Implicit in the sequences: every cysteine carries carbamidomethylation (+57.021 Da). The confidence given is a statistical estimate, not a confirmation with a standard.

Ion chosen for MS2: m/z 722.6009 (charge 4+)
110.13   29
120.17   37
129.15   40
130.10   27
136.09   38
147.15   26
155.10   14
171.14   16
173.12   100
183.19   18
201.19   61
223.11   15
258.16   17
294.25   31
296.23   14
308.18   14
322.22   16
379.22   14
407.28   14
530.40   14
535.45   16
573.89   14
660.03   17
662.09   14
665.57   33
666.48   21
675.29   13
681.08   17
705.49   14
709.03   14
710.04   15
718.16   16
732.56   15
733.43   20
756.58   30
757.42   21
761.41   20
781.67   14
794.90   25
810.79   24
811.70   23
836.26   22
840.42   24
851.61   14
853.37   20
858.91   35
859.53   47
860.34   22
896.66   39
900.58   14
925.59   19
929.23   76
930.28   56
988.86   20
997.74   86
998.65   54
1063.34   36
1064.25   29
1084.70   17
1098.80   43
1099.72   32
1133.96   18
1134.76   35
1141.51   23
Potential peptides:
1. LSLGSYAAMHGEFYCRPHFQQLFK, high, 99%
Modifications: only the fixed ones
Elemental formula: C133H191N35O34S2
Precursor error: +0.4 ppm
Bond coverage: 14 of 23
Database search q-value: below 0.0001
Protein: LIM domain-containing protein 2 (Limd2, Q8BGB5)
Precursor neutral mass: 2886.374 Da
Order not fixed by the main ion series: L1-S2, G4-Y6, F13-Y14, C15-Q20
Annotation: {"a2": 173.12, "y15 2+": 997.74, "y14 2+": 929.23, "b2": 201.19, "y17 2+": 1098.80, "y1-H2O": 129.15, "y22 3+": 896.66, "imm(Y)": 136.09, "imm(F)": 120.17, "y16 2+": 1063.34, "y21 3+": 858.91, "y15 3+": 665.57, "y2": 294.25, "y18 3+": 756.58, "imm(H)": 110.13, "y1": 147.15, "y12 2+": 836.26, "y18 2+": 1133.96, "b2-H2O": 183.19, "y10 2+": 681.08, "precursor-H2O 4+": 718.16, "y4": 535.45, "y3": 407.28, "y13 2+": 900.58, "b3-H2O": 296.23}

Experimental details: The sample derives from Mus musculus. Digestion: trypsin. The fragment scans are low resolution (about ±0.5 m/z).